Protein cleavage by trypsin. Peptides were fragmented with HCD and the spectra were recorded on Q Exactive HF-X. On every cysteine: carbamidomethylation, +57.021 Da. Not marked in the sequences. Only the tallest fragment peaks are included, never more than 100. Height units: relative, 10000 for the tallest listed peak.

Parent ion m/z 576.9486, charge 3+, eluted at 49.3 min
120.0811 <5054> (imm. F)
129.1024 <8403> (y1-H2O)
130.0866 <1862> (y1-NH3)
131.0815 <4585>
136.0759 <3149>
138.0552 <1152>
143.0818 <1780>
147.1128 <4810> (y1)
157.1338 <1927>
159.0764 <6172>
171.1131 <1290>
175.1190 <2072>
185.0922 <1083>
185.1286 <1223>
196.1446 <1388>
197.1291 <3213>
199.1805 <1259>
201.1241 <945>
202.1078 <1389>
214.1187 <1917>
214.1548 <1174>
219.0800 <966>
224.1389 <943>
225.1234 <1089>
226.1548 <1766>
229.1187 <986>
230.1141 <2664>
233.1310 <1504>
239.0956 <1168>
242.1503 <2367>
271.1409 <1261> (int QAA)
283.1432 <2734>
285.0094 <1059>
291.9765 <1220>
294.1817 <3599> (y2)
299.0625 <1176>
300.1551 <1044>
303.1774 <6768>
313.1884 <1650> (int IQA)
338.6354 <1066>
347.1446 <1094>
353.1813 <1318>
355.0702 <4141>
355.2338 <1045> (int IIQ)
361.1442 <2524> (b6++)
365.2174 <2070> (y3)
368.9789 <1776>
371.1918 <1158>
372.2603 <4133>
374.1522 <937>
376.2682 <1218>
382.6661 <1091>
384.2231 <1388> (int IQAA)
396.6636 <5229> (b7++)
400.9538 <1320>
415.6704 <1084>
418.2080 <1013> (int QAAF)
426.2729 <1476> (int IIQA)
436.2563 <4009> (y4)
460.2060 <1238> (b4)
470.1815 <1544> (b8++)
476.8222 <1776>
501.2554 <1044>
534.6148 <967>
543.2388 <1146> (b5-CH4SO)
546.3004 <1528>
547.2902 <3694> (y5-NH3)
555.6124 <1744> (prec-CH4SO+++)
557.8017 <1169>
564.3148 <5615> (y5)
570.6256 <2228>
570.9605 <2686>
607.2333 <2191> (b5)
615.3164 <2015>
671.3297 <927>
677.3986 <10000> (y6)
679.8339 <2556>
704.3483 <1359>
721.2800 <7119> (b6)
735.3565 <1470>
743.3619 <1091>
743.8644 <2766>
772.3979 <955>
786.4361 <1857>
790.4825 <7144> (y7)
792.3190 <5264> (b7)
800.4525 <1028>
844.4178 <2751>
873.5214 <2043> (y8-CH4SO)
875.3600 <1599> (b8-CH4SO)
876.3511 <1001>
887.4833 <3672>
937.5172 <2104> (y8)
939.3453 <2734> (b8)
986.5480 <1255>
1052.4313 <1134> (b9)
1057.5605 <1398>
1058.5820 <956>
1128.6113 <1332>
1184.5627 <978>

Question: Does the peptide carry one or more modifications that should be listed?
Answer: Yep: oxidation on M5 and oxidation on M8.

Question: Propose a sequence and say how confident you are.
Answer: KSEDM[Oxidation]NAM[Oxidation]IIQAAFK, probability 0.99
Probable second peptide in the scan: SAAAAVEAAVTGEEVPKK (3+, m/z 576.64): b2 159.0764, b3 230.1141, y3 372.2603, y7 786.4361, y8 887.4833, y9 986.5480